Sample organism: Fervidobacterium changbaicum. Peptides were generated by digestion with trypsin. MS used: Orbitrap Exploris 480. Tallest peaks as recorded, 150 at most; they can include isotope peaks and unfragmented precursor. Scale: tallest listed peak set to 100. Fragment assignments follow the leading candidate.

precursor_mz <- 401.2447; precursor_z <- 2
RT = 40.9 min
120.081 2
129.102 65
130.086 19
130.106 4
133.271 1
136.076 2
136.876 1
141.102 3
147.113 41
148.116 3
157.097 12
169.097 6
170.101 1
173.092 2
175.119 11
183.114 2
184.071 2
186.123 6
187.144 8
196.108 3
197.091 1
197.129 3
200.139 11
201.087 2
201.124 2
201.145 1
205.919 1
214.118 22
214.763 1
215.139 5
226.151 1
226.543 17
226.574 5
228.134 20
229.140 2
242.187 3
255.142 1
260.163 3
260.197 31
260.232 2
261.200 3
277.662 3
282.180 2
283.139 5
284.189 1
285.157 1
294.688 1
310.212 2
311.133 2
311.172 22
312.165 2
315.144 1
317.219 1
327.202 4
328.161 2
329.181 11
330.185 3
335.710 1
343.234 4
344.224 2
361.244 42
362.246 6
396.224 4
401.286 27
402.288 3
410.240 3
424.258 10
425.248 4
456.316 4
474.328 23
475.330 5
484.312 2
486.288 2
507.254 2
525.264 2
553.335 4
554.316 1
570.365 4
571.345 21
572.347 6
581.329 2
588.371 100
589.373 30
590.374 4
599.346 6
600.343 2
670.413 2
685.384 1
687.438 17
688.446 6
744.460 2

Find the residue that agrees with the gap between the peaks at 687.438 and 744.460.
The difference is 57.022, which corresponds to glycine (G), residue mass 57.021.

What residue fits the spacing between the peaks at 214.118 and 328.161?
Taking the difference yields 114.043, in agreement with asparagine (N), residue mass 114.043.

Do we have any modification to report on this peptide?
None.

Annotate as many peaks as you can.
- 147.11: y1 +K
- 260.20: y2 +L
- 361.24: y3 +T
- 474.33: y4 +L
- 588.37: y5 +N
- 294.69: y5^2+
- 687.44: y6 +V
- 344.22: y6^2+
- 744.46: y7 +G
- 214.12: b3 +GGV
- 328.16: b4 +N
- 129.10: y1-H2O
- 130.09: y1-NH3
- 242.19: y2-H2O
- 343.23: y3-H2O
- 456.32: y4-H2O
- 570.37: y5-H2O
- 571.35: y5-NH3
- 670.41: y6-NH3
- 335.71: y6-NH3^2+
- 196.11: b3-H2O
- 311.13: b4-NH3
- 525.26: b6-NH3
- 186.12: a3
- 157.10: GV internal
- 187.14: LT-CO internal
- 197.13: LT-H2O internal
- 200.14: NL-CO internal
- 215.14: LT internal
- 228.13: NL internal
- 311.17: NLT-H2O internal
- 327.20: VNL internal
- 329.18: NLT internal
- 130.11: y1-H2O isotope
- 148.12: y1 isotope
- 229.14: NL internal isotope
- 261.20: y2 isotope
- 330.19: NLT internal isotope
- 362.25: y3 isotope
- 475.33: y4 isotope
- 572.35: y5-NH3 isotope
- 589.37: y5 isotope
- 590.37: y5 2nd isotope
- 688.45: y6 isotope

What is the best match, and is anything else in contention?
GGVNLTLK, secure